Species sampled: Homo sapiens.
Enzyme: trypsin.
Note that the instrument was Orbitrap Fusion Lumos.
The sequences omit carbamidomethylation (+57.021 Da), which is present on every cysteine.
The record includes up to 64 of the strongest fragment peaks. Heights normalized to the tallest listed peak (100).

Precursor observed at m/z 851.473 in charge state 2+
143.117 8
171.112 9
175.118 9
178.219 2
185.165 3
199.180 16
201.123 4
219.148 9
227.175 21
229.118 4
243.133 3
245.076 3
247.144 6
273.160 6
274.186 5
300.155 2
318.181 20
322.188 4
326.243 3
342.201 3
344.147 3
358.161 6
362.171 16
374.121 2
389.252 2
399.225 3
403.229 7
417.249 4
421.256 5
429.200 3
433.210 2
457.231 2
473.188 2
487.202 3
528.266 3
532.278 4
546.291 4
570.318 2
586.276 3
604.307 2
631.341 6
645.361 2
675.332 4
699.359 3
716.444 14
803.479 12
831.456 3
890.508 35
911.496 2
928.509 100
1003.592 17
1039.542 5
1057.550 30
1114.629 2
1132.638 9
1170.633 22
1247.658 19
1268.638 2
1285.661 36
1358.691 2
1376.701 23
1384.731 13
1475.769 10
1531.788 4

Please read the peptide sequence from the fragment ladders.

Precursor at m/z 851.473 and 2+, hence neutral mass 1700.931 Da.

y series read C-terminus first; origin at water plus a proton (19.018):
y1 175.118: +156.100 = R
y2 322.188: +147.070 = F
y3 421.256: +99.068 = V
y 716.444: +295.188 = residues not identified by this step
y 803.479: +87.035 = S
y 890.508: +87.029 = S
y 1003.592: +113.084 = L/I
y 1132.638: +129.046 = E
y 1247.658: +115.020 = D
y 1376.701: +129.043 = E
y 1475.769: +99.068 = V
From the last y ion to the intact peptide (MH+): 226.17 = a gap consistent with L/I + L/I

b ions: N-terminus first, starting mass one proton (1.007):
b2 227.175: +226.168 = a gap consistent with L/I + L/I
b3 326.243: +99.068 = V
b5 570.318: +244.075 = perhaps D + E, or M(+15.99) + P (order unknown)
b6 699.359: +129.041 = E

The steps fix (226.168 Da)VEDELSS(295.188 Da)VFR, where a mass stands for residues that they leave open. I and L are not distinguished.

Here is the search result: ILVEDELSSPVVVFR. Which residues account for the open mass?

The gap of 226.168 is IL, calculated 226.168.
The gap of 295.188 is PVV, calculated 295.190.
The whole peptide comes to 1700.935 Da, against 1700.931 measured.

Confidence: confident
Fragment annotation: 175.118 = y1; 322.188 = y2; 421.256 = y3; 716.444 = y6; 803.479 = y7; 890.508 = y8; 1003.592 = y9; 1132.638 = y10; 1247.658 = y11; 1376.701 = y12; 1475.769 = y13; 227.175 = b2; 326.243 = b3; 570.318 = b5; 699.359 = b6; 1114.629 = y10-H2O; 1358.691 = y12-H2O; 199.180 = a2; 342.201 = int. LVE; 344.147 = int. VED; 358.161 = int. DEL; 374.121 = int. EDE; 457.231 = int. LVED; 473.188 = int. VEDE; 487.202 = int. EDEL
Looks chimeric with: AVFVDLEPTVIDEVR (2+), giving 171.112 = b2; 274.186 = y2; 318.181 = b3; 403.229 = y3; 417.249 = b4; 532.278 = b5; 631.341 = y5; 645.361 = b6; 831.456 = y7; 928.509 = y8; 1057.550 = y9; 1170.633 = y10; 1285.661 = y11; 1384.731 = y12